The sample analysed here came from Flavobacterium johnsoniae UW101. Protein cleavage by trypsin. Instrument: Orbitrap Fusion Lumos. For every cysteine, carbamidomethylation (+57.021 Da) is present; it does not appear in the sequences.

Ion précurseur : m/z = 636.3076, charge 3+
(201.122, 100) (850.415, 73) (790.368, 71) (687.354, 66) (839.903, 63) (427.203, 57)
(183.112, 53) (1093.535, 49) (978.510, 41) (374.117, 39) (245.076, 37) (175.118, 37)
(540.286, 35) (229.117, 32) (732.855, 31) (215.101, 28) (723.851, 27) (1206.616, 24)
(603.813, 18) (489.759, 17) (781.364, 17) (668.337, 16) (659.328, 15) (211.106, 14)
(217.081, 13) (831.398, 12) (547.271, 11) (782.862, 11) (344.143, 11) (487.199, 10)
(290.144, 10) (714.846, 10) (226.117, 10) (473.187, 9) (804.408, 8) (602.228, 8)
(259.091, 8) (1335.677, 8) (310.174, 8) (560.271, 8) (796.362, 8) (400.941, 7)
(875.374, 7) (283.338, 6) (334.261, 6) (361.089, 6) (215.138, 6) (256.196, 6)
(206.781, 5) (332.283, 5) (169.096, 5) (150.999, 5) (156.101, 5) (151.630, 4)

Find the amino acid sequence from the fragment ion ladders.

The precursor, m/z 636.3076 with charge state 3+, has neutral mass 1905.901 Da.

y series read C-terminus first; origin at water plus a proton (19.018):
y1 175.118: +156.100 = R
y2 290.144: +115.026 = D
y3 427.203: +137.059 = H
y4 540.286: +113.083 = L/I
y5 687.354: +147.068 = F
y6 850.415: +163.061 = Y
y7 978.510: +128.095 = K
y8 1093.535: +115.025 = D
y9 1206.616: +113.081 = L/I
Delta (MH+ - last y): 700.29 = a gap, left open

The steps fix [700.29]LDKYFLHDR, where a mass stands for residues that they leave open. Read L as L or I.

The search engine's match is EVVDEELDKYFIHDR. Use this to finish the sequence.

The gap of 700.29 is EVVDEE, calculated 700.292.
The whole peptide comes to 1905.911 Da, against 1905.901 measured.

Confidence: 0.99
Peak labels: 175.118 -> y1+, 201.122 -> a2+, 211.106 -> b2-H2O+, 215.101 -> internal-VD, 217.081 -> internal-DE-CO, 229.117 -> b2+, 245.076 -> internal-DE, 259.091 -> internal-EE, 290.144 -> y2+, 310.174 -> b3-H2O+, 344.143 -> internal-VDE, 374.117 -> internal-DEE, 427.203 -> y3+, 473.187 -> internal-VDEE, 487.199 -> internal-DEEL, 489.759 -> y7++, 540.286 -> y4+, 547.271 -> y8++, 560.271 -> y13+++, 603.813 -> y9++, 659.328 -> y10-H2O++, 668.337 -> y10++, 687.354 -> y5+, 723.851 -> y11-H2O++, 732.855 -> y11++, 781.364 -> y12-H2O++, 790.368 -> y12++, 796.362 -> b7-H2O+, 839.903 -> y13++, 850.415 -> y6+, 978.510 -> y7+, 1093.535 -> y8+, 1206.616 -> y9+